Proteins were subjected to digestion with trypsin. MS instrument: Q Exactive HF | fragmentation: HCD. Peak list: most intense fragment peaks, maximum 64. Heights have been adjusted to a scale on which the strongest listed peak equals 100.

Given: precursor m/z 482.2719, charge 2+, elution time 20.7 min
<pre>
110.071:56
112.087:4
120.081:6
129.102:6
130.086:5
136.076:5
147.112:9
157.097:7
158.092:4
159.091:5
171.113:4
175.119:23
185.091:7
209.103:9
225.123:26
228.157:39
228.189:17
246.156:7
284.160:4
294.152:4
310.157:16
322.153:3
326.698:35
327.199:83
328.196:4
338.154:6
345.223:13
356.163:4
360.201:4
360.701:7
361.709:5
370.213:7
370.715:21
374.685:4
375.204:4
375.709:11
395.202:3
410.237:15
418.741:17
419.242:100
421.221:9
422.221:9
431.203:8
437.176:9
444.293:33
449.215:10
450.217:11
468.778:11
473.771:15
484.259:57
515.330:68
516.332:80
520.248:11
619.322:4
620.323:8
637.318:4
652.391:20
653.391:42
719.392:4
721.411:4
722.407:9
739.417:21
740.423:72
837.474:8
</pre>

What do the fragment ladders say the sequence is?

At charge 2+, a precursor m/z of 482.2719 gives a neutral mass of 962.529 Da.

y ladder (C-terminus first), start = water + proton (19.018):
y1 175.119: +156.101 = R
y2 246.156: +71.037 = A
y3 345.223: +99.067 = V
y4 444.293: +99.070 = V
y5 515.330: +71.037 = A
y6 652.391: +137.061 = H
y7 739.417: +87.026 = S
Delta mass, final y ion to intact peptide (MH+): 224.12 = residues not identified by this step

With a proton (1.007) as the starting point, the b ladder from the N-terminus reads:
b? 225.123: +224.116 = residues not identified by this step
b? 449.215: +224.092 = a gap consistent with H + S
b? 520.248: +71.033 = A
b? 619.322: +99.074 = V
Last b ion to whole peptide (MH+, less water): 326.20 = residues not identified by this step

From these steps alone: <224.116>SHAVVAR.

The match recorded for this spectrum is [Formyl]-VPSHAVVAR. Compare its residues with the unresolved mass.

[Formyl]-VP weighs 224.116, for the gap of 224.116.
Its calculated mass is 962.530 Da, and the precursor gives 962.529.

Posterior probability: 85%
Peaks accounted for:
515.330,y(5)
110.071,imm H
326.698,y(6)++
444.293,y(4)
225.123,b(2)
175.119,y(1)
739.417,y(7)
652.391,y(6)
418.741,y(8)++
345.223,y(3)
520.248,b(5)
449.215,b(4)
421.221,a(4)
431.203,b(4)-H2O
246.156,y(2)
370.213,y(7)++
619.322,b(6)
158.092,y(1)-NH3
284.160,a(3)
721.411,y(7)-H2O
328.196,y(3)-NH3
112.087,imm R-NH3
322.153,internal PSH
395.202,internal SHAV